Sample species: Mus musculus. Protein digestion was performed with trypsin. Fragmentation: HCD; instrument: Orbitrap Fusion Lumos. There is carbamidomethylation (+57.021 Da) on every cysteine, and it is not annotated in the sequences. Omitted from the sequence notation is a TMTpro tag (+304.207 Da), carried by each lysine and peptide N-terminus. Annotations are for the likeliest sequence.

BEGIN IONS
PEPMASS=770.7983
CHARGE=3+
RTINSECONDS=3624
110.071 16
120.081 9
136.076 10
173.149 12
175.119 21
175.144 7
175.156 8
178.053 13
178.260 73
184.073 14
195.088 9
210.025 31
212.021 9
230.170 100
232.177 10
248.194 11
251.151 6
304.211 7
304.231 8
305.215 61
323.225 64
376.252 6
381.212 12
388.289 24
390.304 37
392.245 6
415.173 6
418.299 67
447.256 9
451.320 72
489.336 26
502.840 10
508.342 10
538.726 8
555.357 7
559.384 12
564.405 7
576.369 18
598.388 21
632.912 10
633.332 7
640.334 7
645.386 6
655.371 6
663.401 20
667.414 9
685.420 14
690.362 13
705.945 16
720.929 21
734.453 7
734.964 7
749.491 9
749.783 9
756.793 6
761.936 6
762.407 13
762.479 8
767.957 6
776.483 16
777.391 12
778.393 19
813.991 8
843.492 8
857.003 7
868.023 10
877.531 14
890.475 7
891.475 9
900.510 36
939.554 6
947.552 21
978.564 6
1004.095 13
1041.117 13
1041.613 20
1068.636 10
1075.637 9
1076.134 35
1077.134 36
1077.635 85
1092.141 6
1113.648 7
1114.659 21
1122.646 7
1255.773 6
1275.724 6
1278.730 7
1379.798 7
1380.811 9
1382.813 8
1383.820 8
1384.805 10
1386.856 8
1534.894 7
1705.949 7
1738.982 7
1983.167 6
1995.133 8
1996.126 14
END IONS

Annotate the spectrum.
451.320 y1, 598.388 y2, 685.420 y3, 843.492 y5, 900.510 y6, 767.957 y9++, 868.023 y11++, 418.299 b1, 489.336 b2, 576.369 b3, 663.401 b4, 776.483 b5, 877.531 b6, 705.945 b8++, 734.453 b9++, 857.003 b12++, 667.414 y3-H2O, 645.386 b4-H2O, 390.304 a1, 120.081 F immonium, 305.215 whole tag

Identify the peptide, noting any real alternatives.
LASSLTTKGASSFK
Estimated probability: 99%

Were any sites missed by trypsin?
1 in total, after K8.

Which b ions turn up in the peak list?
b1, b2, b3, b4, b5, b6, b8, b9 and b12.

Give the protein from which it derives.
Cytochrome b-c1 complex subunit 2, mitochondrial (Uqcrc2, Q9DB77), residues 85 to 98.

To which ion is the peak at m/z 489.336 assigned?
The ion b2 gives the peak at m/z 489.336; it corresponds to the first 2 residues (LA), charge 1+.